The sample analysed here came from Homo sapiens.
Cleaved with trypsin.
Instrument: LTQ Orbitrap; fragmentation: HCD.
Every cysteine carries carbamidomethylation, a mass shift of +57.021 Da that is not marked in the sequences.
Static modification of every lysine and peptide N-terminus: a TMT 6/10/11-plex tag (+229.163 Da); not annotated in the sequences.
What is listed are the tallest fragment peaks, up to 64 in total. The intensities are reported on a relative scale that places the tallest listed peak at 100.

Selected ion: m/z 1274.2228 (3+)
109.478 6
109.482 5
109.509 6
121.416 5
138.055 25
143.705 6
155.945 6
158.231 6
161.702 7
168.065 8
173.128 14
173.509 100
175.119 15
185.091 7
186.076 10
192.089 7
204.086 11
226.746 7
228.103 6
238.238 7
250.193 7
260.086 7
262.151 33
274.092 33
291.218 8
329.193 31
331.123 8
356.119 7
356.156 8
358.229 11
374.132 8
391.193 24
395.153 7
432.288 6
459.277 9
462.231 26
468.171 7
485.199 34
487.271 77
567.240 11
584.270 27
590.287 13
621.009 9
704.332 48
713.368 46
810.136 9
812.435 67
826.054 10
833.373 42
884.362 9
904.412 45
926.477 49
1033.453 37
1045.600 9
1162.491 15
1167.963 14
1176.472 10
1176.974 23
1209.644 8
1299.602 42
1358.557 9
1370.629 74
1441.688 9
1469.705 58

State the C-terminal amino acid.
That is arginine (R).

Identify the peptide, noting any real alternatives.
QEPEVNGGSGDAVPSGNEVSENM[+15.9949]EEEAENQAESR
Posterior probability: 0.99
Not ruled out: nothing close

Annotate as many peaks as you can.
y1 175.119 | internal PS 185.091 | internal SGD 260.086 | y2 262.151 | internal SEN 331.123 | internal PSGN 356.156 | b1 358.229 | y3 391.193 | a2 459.277 | y4 462.231 | internal PSGNE 485.199 | b2 487.271 | internal PSGNEV 584.270 | y5 590.287 | y6 704.332 | b4 713.368 | b5 812.435 | y7 833.373 | y8 904.412 | b6 926.477 | y9 1033.453 | y10 1162.491 | y21-NH3++ 1167.963 | y21++ 1176.472 | y21++ isotope 1176.974 | b11 1299.602 | b12 1370.629 | b13 1469.705

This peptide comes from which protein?
Nuclear autoantigenic sperm protein (NASP, P49321), residues 737 to 770.

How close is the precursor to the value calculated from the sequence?
We calculate m/z 1274.2224, so the error is +0.4 ppm.

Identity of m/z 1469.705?
Assignment for m/z 1469.705: b13, i.e. the first 13 residues (QEPEVNGGSGDAV), charge 1+.

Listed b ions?
b1, b2, b4, b5, b6, b11, b12 and b13.